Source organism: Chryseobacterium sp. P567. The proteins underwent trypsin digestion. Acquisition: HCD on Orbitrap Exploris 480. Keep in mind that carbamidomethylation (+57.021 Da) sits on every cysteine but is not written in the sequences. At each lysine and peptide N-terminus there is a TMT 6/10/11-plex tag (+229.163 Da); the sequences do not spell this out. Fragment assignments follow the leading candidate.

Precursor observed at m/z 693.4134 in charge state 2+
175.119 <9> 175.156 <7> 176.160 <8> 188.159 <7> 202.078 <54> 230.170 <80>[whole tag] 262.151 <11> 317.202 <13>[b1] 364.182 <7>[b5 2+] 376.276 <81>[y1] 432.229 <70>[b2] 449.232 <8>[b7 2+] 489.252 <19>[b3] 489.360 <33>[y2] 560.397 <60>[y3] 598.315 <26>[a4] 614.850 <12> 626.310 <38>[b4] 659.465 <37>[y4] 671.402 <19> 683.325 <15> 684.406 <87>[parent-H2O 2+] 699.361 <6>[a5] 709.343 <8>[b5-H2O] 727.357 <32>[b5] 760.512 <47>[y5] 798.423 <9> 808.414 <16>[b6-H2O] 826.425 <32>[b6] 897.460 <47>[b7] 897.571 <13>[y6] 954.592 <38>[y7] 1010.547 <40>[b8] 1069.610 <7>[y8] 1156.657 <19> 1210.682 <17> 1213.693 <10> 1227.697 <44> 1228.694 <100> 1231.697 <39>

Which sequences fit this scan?
1. SDGHTVAIK - 99%

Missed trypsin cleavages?
Zero missed sites.

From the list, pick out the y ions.
y1, y2, y3, y4, y5, y6, y7 and y8.

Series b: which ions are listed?
b1, b2, b3, b4, b5, b6, b7 and b8.

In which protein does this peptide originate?
Uncharacterized protein (AOB46_12250, A0A0N0ZV53, Chryseobacterium indologenes), residues 110 to 118 (not unique: other genes encoding it, 1).